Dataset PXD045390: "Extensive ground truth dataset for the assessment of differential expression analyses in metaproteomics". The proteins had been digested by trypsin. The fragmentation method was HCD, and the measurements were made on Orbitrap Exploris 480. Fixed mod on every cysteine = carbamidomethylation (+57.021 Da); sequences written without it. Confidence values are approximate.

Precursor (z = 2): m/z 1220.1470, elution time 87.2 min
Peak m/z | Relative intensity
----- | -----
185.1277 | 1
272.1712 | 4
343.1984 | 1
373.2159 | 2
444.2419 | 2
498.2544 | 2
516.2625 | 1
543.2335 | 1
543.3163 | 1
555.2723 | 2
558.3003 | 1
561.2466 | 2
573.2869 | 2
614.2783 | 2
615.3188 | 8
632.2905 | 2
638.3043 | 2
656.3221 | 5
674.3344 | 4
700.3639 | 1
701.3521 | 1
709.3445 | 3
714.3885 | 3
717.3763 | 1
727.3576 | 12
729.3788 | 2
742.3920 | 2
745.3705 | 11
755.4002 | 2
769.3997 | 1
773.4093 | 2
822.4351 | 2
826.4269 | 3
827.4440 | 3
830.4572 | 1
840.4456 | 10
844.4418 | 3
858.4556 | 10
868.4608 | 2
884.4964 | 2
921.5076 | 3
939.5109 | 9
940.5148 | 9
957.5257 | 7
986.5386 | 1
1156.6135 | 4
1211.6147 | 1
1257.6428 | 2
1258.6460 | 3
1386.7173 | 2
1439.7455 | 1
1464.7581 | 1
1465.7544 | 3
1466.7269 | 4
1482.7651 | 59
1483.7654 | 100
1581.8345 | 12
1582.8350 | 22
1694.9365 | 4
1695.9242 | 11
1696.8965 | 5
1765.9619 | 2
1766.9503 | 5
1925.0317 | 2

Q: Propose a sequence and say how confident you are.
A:
#1 LATETGTAIVPQTGNTGLVGGQTPR	99%

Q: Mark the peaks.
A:
y15 isotope 1483.77
y15 1482.77
y16 isotope 1582.84
b8-H2O 727.36
y16 1581.83
b8 745.37
b9-H2O 840.45
b9 858.46
b10-H2O isotope 940.51
b10-H2O 939.51
y6 615.32
b10 957.53
b7-H2O 656.32
y12 1156.61
y17 1694.94
b7 674.33
y2 272.17
y15-NH3 1465.75
y13 isotope 1258.65
y7 714.39
b6-H2O 555.27
b6 573.29
y13 1257.64
y3 373.22
y18 1765.96
b5-H2O 498.25
y9 884.50
b5 516.26
y15-H2O 1464.76
a8 717.38
a9 830.46
GTAI internal 343.20
y5 558.30
prec-NH3++ 1211.61
b2 185.13

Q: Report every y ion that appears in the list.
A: y2, y3, y5, y6, y7, y9, y12, y13, y15, y16, y17 and y18.

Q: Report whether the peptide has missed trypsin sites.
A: No.